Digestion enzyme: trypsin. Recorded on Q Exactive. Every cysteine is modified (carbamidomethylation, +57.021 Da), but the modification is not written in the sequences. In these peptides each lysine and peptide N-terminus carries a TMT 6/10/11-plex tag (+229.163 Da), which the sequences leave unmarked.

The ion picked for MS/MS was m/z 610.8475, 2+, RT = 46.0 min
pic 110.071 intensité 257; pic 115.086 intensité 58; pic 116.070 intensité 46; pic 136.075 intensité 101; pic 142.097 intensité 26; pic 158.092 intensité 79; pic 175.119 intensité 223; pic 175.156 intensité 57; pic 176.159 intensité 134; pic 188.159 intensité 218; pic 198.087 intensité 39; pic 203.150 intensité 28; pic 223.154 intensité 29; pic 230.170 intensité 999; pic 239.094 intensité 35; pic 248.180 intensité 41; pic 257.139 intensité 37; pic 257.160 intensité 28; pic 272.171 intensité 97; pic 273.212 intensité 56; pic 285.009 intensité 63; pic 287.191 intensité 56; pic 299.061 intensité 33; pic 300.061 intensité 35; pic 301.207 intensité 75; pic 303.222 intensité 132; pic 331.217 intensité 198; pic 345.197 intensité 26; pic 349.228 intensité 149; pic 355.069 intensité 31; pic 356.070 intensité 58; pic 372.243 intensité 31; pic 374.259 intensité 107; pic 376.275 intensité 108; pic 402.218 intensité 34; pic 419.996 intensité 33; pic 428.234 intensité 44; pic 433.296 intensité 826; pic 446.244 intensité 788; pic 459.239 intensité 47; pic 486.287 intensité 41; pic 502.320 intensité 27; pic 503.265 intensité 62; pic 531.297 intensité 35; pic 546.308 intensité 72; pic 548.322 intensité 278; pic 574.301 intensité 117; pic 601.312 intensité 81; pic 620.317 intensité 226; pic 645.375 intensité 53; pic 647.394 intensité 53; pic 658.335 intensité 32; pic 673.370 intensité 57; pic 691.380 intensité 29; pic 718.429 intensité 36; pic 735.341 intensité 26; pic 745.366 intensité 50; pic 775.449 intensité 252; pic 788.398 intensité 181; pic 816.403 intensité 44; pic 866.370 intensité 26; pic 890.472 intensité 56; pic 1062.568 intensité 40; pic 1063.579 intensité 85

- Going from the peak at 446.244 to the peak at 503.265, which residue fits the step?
  For a gap of 57.021, the match is glycine (G), with residue mass 57.021.

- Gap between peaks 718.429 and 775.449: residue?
  Delta = 57.020; match: glycine (G) (residue mass 57.021).

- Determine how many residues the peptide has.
  8 residues long.

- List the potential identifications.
  - TN(+0.98)GAVN(+0.98)GK, 0.99

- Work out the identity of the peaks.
  376.275 -> y1, 433.296 -> y2, 548.322 -> y3, 647.394 -> y4, 718.429 -> y5, 775.449 -> y6, 890.472 -> y7, 331.217 -> b1, 446.244 -> b2, 503.265 -> b3, 574.301 -> b4, 673.370 -> b5, 788.398 -> b6, 531.297 -> y3-NH3, 428.234 -> b2-H2O, 303.222 -> a1, 546.308 -> a4, 645.375 -> a5, 230.170 -> whole tag

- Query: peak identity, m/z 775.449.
  It is y6 at m/z 775.449: the last 6 residues (GAVNGK), charge 1+.